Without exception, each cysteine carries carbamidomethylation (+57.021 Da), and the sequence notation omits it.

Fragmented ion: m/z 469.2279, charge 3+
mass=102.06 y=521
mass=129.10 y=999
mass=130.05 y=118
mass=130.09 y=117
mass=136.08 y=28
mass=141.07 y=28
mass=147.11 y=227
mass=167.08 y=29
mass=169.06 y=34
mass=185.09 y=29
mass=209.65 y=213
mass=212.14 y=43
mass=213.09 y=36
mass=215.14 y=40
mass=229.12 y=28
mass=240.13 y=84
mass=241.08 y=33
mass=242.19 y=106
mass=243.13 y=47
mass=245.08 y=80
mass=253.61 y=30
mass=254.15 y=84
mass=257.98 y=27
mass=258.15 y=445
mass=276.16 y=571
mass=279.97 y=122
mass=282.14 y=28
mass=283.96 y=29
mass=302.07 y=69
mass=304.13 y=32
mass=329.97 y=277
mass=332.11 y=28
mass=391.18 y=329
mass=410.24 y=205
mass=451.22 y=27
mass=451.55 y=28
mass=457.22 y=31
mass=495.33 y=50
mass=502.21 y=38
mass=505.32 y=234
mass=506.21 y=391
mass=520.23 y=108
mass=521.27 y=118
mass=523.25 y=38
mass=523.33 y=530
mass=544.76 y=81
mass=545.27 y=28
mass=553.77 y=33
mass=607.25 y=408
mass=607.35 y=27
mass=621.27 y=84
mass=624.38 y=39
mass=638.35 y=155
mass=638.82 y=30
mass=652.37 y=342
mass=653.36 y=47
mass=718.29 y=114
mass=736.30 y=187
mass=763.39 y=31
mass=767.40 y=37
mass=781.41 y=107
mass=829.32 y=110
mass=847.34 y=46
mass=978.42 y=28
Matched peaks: {"147.11": "y1", "276.16": "y2", "391.18": "y3", "506.21": "y4", "253.61": "y4^2", "607.25": "y5", "304.13": "y5^2", "736.30": "y6", "553.77": "y9^2", "638.82": "y11^2", "129.10": "y1-H2O", "130.09": "y1-NH3", "258.15": "y2-H2O", "718.29": "y6-H2O", "847.34": "y7-H2O", "544.76": "y9-H2O^2", "169.06": "b2-H2O", "282.14": "b3-H2O", "410.24": "b4-H2O", "523.33": "b5-H2O", "652.37": "b6-H2O", "781.41": "b7-H2O", "102.06": "a1", "215.14": "int. LE-CO", "242.19": "int. LK", "243.13": "int. LE", "245.08": "int. DE", "332.11": "int. TDD"}
First choice: EGLKLEETDDEK (confident)
Mods: none
Calculated mass: 1404.6620 Da
Precursor error: -0.1 ppm
Share of listed intensity explained: 71%
Bond coverage: 8 of 11

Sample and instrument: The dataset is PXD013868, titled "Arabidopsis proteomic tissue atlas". Organism(s): Arabidopsis thaliana. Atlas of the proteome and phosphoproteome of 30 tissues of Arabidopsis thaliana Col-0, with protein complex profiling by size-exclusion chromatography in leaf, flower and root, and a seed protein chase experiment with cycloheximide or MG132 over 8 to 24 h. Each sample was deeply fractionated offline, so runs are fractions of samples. Sample conditions: strain: Columbia-0; genotype: wild type. The proteins underwent trypsin digestion. Setup: Q Exactive HF, HCD.